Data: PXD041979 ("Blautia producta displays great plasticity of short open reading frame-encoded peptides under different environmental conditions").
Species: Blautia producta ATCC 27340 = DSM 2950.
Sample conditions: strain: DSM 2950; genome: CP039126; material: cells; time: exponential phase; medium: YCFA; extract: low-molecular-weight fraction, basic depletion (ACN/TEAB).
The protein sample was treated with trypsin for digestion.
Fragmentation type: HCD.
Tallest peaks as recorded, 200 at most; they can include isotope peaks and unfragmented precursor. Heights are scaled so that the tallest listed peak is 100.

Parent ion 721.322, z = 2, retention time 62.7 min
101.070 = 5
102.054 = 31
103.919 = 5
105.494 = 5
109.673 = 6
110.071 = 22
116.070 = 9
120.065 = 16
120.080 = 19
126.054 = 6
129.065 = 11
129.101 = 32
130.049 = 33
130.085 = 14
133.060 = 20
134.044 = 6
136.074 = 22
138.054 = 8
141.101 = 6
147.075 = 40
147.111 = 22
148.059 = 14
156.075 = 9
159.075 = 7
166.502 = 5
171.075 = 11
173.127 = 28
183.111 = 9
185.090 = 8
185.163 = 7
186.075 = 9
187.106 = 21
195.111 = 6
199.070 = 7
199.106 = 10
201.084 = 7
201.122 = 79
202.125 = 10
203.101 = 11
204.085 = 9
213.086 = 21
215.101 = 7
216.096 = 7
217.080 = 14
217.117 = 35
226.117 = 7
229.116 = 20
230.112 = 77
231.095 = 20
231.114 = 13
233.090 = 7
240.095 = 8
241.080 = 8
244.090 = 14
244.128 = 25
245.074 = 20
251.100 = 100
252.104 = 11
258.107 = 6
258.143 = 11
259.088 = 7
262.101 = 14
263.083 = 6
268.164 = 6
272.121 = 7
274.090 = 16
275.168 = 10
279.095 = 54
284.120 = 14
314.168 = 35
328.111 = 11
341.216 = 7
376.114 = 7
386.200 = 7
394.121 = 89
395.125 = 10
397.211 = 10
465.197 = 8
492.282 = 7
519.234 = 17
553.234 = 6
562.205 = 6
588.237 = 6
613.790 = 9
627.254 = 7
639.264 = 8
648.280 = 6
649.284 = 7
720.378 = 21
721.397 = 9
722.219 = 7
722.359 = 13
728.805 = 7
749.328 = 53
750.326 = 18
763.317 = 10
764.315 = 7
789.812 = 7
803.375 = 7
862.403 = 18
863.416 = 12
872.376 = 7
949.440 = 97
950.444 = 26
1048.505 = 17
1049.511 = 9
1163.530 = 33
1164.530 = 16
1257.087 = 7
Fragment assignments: 101.070: immonium Q | 102.054: immonium E | 129.101: y1-H2O | 130.085: y1-NH3 | 136.074: immonium Y | 147.111: y1 | 251.100: a2 | 252.104: a2 13C | 258.143: y2-NH3 | 275.168: y2 | 279.095: b2 | 376.114: b3-H2O | 386.200: y3-H2O | 394.121: b3 | 395.125: b3 13C | 465.197: int. YDVS | 519.234: y4 | 562.205: b5-H2O | 648.280: y5 | 749.328: y6 | 750.326: y6 13C | 862.403: y7 | 949.440: y8 | 950.444: y8 13C | 1048.505: y9 | 1049.511: y9 13C | 1163.530: y10 | 1164.530: y10 13C
Match: DYDVSITEDEQK
Posterior probability: 0.99
Modified residues: none
Monoisotopic mass: 1440.6256 Da
Bond coverage: 9 of 11
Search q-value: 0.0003
Measured neutral mass: 1440.629 Da
Order not shown by the fragments: D1-Y2, D9-E10